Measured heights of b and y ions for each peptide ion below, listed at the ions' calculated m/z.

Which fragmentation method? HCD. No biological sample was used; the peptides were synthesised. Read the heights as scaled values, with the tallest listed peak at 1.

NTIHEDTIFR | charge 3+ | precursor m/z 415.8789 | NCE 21
322.19 <1.000> [y2] 515.77 <0.729> [y8 2+]
459.23 <0.531> [y7 2+] 566.29 <0.395> [y9 2+]
435.27 <0.296> [y3] 780.39 <0.210> [y6]
536.32 <0.148> [y4] 216.10 <0.123> [b2]
651.35 <0.099> [y5] 218.14 <0.074> [y3 2+]
175.12 <0.062> [y1] 811.36 <0.049> [b7]
917.45 <0.037> [y7] 161.60 <0.025> [y2 2+]
710.31 <0.025> [b6] 268.66 <0.012> [y4 2+]

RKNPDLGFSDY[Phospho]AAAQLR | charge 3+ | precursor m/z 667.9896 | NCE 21
537.73 <1.000> [y9 2+] 565.78 <1.000> [b10 2+]
722.82 <0.930> [b12 2+] 758.34 <0.720> [b13 2+]
687.30 <0.670> [b11 2+] 1074.46 <0.660> [y9]
464.75 <0.640> [b8 2+] 629.37 <0.610> [y6]
508.27 <0.540> [b9 2+] 696.32 <0.530> [y12 2+]
487.30 <0.450> [y4] 558.34 <0.440> [y5]
802.36 <0.440> [y14 2+] 928.50 <0.430> [b8]
872.40 <0.410> [y7] 639.78 <0.390> [y11 2+]
987.43 <0.390> [y8] 793.85 <0.370> [b14 2+]
724.41 <0.320> [b6] 857.88 <0.320> [b15 2+]
362.71 <0.280> [b6 2+] 611.27 <0.270> [y10 2+]
416.26 <0.260> [y3] 914.42 <0.260> [b16 2+]
611.33 <0.250> [b5] 175.12 <0.240> [y1]
288.20 <0.130> [y2] 781.43 <0.130> [b7]
494.22 <0.120> [y8 2+] 1278.55 <0.120> [y11]
306.17 <0.090> [b5 2+] 399.25 <0.090> [b3]

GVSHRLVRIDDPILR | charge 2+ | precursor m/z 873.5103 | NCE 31
498.34 <1.000> [y4] 624.84 <0.240> [b11 2+]
175.12 <0.180> [y1] 613.37 <0.150> [y5]
795.47 <0.090> [y13 2+] 567.33 <0.050> [b10 2+]
786.45 <0.030> [b14 2+] 537.29 <0.020> [b5]
288.20 <0.010> [y2] 729.91 <0.010> [b13 2+]

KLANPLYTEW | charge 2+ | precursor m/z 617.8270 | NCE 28
1030.56 <1.000> [b9] 205.10 <0.820> [y1]
800.47 <0.440> [b7] 901.51 <0.330> [b8]
637.40 <0.280> [b6] 808.39 <0.150> [y6]
427.27 <0.120> [b4] 334.14 <0.090> [y2]
435.19 <0.090> [y3] 598.25 <0.060> [y4]
313.22 <0.040> [b3] 319.21 <0.040> [b6 2+]
400.74 <0.030> [b7 2+] 451.26 <0.030> [b8 2+]
515.78 <0.030> [b9 2+] 524.32 <0.030> [b5]

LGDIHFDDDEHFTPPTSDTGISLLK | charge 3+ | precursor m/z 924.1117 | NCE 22
614.84 <1.000> [y12 2+] 771.83 <0.960> [b13 2+]
1228.68 <0.730> [y12] 721.30 <0.440> [b12 2+]
647.77 <0.270> [b11 2+] 1542.65 <0.210> [b13]
1329.73 <0.160> [y13] 1131.63 <0.120> [y11]
871.95 <0.110> [y16 2+] 1028.43 <0.100> [b9]
536.28 <0.090> [b5] 665.37 <0.070> [y13 2+]
1118.03 <0.070> [y20 2+] 1157.47 <0.070> [b10]
1186.56 <0.060> [y21 2+] 286.14 <0.050> [b3]
913.41 <0.050> [b8] 807.43 <0.030> [y15 2+]
820.35 <0.030> [b14 2+] 929.47 <0.030> [y17 2+]
1020.43 <0.030> [b18 2+] 147.11 <0.020> [y1]
260.20 <0.020> [y2] 399.22 <0.020> [b4]
460.31 <0.020> [y4] 731.47 <0.020> [y7]
1044.49 <0.020> [y19 2+] 1441.60 <0.020> [b12]

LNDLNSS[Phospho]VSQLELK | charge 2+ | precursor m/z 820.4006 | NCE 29
343.16 <1.000> [b3] 717.41 <0.500> [y6]
1184.56 <0.450> [y10] 260.20 <0.290> [y2]
228.13 <0.280> [b2] 389.24 <0.250> [y3]
1070.51 <0.230> [y9] 147.11 <0.210> [y1]
502.32 <0.200> [y4] 983.48 <0.180> [y8]
456.25 <0.160> [b4] 1297.64 <0.140> [y11]
1412.67 <0.130> [y12] 570.29 <0.120> [b5]
816.48 <0.120> [y7] 630.38 <0.090> [y5]
649.32 <0.050> [y11 2+] 763.86 <0.030> [y13 2+]

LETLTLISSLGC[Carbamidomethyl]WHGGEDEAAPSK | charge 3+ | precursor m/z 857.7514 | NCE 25
894.39 <1.000> [y17 2+] 950.93 <0.946> [y18 2+]
1057.99 <0.565> [y20 2+] 1007.47 <0.457> [y19 2+]
1165.06 <0.391> [y22 2+] 243.13 <0.380> [b2]
850.87 <0.315> [y16 2+] 750.81 <0.304> [y14 2+]
331.20 <0.261> [y3] 344.18 <0.261> [b3]
807.35 <0.228> [y15 2+] 671.40 <0.196> [b6]
1114.54 <0.152> [y21 2+] 558.31 <0.141> [b5]
722.30 <0.087> [y13 2+] 960.43 <0.087> [y10]
457.27 <0.076> [b4] 402.23 <0.033> [y4]
549.25 <0.033> [y11 2+] 784.48 <0.033> [b7]
1097.49 <0.033> [y11]

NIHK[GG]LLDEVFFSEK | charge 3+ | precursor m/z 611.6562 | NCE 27
657.32 <1.000> [y5] 1000.46 <0.500> [y8]
803.42 <0.450> [y12 2+] 756.39 <0.440> [y6]
510.26 <0.320> [y4] 885.44 <0.300> [y7]
539.29 <0.270> [b8 2+] 417.25 <0.230> [b6 2+]
363.19 <0.200> [y3] 474.77 <0.200> [b7 2+]
720.42 <0.180> [b5] 588.82 <0.160> [b9 2+]
833.50 <0.120> [b6] 1113.55 <0.120> [y9]
360.71 <0.100> [b5 2+] 365.19 <0.100> [b3]
859.96 <0.100> [y13 2+] 228.13 <0.080> [b2]
1077.57 <0.080> [b8] 147.11 <0.070> [y1]
734.89 <0.070> [y11 2+] 329.17 <0.060> [y5 2+]
607.33 <0.060> [b4] 948.53 <0.060> [b7]
378.70 <0.050> [y6 2+] 662.36 <0.050> [b10 2+]
276.16 <0.030> [y2] 1176.64 <0.030> [b9]
1226.63 <0.030> [y10] 443.22 <0.010> [y7 2+]

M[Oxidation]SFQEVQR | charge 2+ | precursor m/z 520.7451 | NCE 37
659.35 <1.000> [y5] 531.29 <0.990> [y4]
806.42 <0.770> [y6] 402.25 <0.580> [y3]
175.12 <0.530> [y1] 893.45 <0.450> [y7]
235.07 <0.400> [b2] 303.18 <0.360> [y2]
382.14 <0.220> [b3] 330.18 <0.020> [y5 2+]
403.71 <0.020> [y6 2+] 510.20 <0.020> [b4]

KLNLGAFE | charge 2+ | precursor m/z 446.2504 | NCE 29
148.06 <1.000> [y1] 597.37 <0.710> [b6]
295.13 <0.600> [y2] 744.44 <0.280> [b7]
526.33 <0.090> [b5] 469.31 <0.060> [b4]
242.19 <0.030> [b2] 263.67 <0.030> [b5 2+]
356.23 <0.030> [b3] 423.19 <0.020> [y4]
536.27 <0.020> [y5] 366.17 <0.010> [y3]

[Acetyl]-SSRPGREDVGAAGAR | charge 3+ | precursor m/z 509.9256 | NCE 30
464.22 <1.000> [b8 2+] 578.30 <0.550> [y12 2+]
601.34 <0.410> [y7] 502.27 <0.370> [y6]
175.12 <0.180> [y1] 641.81 <0.150> [b13 2+]
373.18 <0.140> [b3] 677.33 <0.140> [b14 2+]
374.21 <0.100> [y4] 342.18 <0.080> [b6 2+]
613.30 <0.070> [b12 2+] 303.18 <0.060> [y3]
445.25 <0.060> [y5] 577.78 <0.060> [b11 2+]
406.70 <0.050> [b7 2+] 513.75 <0.050> [b9 2+]
529.77 <0.030> [y11 2+] 542.26 <0.030> [b10 2+]
716.37 <0.030> [y8] 845.41 <0.020> [y9]

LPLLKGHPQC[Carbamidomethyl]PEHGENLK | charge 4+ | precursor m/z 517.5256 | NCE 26
652.00 <1.000> [y17 3+] 619.65 <0.692> [y16 3+]
436.87 <0.590> [y11 3+] 581.96 <0.308> [y15 3+]
654.80 <0.308> [y11 2+] 211.14 <0.179> [b2]
544.26 <0.128> [y14 3+] 560.30 <0.103> [y5]
603.30 <0.103> [b16 3+] 759.49 <0.103> [b7]
147.11 <0.077> [y1] 349.19 <0.077> [y6 2+]
503.27 <0.077> [b13 3+] 542.25 <0.077> [y9 2+]
815.89 <0.077> [y14 2+] 324.23 <0.051> [b3]
380.25 <0.051> [b7 2+] 501.57 <0.051> [y13 3+]
641.00 <0.051> [b17 3+] 685.87 <0.051> [b12 2+]
697.36 <0.051> [y6] 751.84 <0.051> [y13 2+]
872.43 <0.051> [y15 2+] 606.28 <0.026> [y10 2+]
923.46 <0.026> [y8]